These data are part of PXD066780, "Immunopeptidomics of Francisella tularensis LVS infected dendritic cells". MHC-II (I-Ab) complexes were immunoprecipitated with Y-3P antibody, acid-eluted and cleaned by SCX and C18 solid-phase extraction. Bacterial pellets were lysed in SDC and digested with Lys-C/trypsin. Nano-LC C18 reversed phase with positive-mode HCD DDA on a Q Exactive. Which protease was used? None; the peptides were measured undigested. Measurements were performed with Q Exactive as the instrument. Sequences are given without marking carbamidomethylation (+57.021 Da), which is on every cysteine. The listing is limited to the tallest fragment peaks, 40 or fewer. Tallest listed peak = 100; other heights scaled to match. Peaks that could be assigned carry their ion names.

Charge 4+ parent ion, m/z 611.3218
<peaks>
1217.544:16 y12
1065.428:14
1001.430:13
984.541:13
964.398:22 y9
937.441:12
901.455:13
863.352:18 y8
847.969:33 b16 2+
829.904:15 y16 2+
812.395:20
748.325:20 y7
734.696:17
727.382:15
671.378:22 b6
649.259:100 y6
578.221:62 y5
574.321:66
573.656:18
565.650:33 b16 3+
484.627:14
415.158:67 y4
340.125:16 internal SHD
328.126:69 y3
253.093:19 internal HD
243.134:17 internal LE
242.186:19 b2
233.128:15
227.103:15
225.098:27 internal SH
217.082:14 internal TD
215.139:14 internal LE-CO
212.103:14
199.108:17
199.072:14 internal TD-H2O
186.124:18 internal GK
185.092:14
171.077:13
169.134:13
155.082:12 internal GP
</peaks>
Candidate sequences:
  LKDEGKLLEAKGPVTDVAYSHDG (0.99)
Precursor mass error: +5.8 ppm
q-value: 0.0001
Organism: Mus musculus
Order not shown by the fragments: L1-K2, D3-K6, L8-K11, G12-V14, H21-G23